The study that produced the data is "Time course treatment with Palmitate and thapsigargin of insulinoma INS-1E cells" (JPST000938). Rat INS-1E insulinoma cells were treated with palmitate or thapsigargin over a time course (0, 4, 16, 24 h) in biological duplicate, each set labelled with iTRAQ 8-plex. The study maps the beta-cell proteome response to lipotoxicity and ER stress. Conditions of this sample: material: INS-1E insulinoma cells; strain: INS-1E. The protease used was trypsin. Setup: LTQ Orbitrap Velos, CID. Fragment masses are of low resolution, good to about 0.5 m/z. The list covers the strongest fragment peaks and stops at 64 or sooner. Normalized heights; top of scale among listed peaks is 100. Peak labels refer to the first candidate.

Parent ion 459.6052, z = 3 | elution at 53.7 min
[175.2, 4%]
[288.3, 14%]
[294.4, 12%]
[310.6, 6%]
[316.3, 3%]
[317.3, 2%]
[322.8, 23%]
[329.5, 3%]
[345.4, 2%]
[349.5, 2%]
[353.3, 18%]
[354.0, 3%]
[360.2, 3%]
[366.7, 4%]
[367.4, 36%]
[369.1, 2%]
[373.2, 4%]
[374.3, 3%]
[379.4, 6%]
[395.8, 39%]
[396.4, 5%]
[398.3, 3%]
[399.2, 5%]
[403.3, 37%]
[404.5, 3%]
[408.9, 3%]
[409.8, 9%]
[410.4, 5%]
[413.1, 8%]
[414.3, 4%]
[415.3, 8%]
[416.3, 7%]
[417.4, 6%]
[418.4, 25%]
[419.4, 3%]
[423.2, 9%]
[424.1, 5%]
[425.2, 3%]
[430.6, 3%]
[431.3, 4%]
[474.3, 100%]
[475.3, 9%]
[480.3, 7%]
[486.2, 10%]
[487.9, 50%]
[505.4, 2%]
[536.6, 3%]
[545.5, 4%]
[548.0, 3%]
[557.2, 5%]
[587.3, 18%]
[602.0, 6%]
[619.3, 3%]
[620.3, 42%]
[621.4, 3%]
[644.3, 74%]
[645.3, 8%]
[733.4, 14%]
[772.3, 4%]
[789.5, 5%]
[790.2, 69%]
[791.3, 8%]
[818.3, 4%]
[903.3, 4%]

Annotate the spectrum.
ion	m/z
y1 +R	175.2
y2 +L	288.3
y3 +D	403.3
y4 +A	474.3
y5 +L	587.3
y5 2+	294.4
y6 +G	644.3
y6 2+	322.8
y7 2+ +I	379.4
y9 2+ +SD	480.3
b1 +(itraq8)-I	418.4
b2 +S	505.4
b3 +D	620.3
b4 +I	733.4
b4 2+	367.4
b5 +G	790.2
b5 2+	395.8
b7 2+ +LA	487.9
y3 isotope	404.5
b1 isotope	419.4
y4 isotope	475.3
b3 isotope	621.4
y6 isotope	645.3
b5 isotope	791.3

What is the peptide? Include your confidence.
(itraq8)-ISDIGLADLR
Confidence: 99%

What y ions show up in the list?
y1, y2, y3, y4, y5, y6, y7 and y9.

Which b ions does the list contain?
b1, b2, b3, b4, b5 and b7.